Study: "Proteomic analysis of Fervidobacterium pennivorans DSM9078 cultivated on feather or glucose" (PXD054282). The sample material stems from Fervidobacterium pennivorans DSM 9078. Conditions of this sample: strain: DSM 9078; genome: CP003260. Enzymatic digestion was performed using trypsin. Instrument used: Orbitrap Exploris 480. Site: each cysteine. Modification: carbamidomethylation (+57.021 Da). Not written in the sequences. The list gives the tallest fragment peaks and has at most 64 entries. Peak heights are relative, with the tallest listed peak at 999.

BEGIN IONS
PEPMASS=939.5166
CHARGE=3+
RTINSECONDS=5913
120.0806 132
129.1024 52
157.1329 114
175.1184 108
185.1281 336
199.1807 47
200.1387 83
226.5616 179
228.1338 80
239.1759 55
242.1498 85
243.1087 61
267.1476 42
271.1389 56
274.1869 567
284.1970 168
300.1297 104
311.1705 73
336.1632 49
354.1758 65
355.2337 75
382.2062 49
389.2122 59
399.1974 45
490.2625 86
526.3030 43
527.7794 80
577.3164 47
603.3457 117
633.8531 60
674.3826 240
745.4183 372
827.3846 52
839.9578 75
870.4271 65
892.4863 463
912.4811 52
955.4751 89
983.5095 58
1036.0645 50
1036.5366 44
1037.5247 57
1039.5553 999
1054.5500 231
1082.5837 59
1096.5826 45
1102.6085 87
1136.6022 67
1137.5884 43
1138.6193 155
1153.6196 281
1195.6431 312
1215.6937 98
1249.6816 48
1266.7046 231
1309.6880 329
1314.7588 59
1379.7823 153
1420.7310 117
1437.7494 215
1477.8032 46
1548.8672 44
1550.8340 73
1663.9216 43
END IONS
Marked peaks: y1 175.1184; y2 274.1869; y3 389.2122; y4 490.2625; y5 603.3457; y6 674.3826; y7 745.4183; y8 892.4863; y9 1039.5553; y10 1138.6193; y11 1195.6431; y12 1309.6880; y13 1437.7494; y14 1550.8340; y15 1663.9216; b2 185.1281; b3 284.1970; b4 355.2337; b8 827.3846; b9 955.4751; b10 1054.5500; b10²⁺ 527.7794; b11 1153.6196; b11²⁺ 577.3164; b12 1266.7046; b12²⁺ 633.8531; b13 1379.7823; b16²⁺ 839.9578; y13-NH3 1420.7310; b10-H2O 1036.5366; b10-NH3 1037.5247; b11-NH3 1136.6022; b12-NH3 1249.6816; a2 157.1329; IQ internal 242.1498; QN internal 243.1087; NGV internal 271.1389; QNG internal 300.1297; QNGV internal 399.1974; imm. F 120.0806
Candidate: LAVANENDKVVLIQNGVFFAALTDVR
Reliability: 99%
PTMs: none | Bonds covered: 21 of 25 | Protein's organism: Fervidobacterium pennivorans | Measured neutral mass: 2815.528 Da | Residues the ladder does not order: L1-A2, N5-D8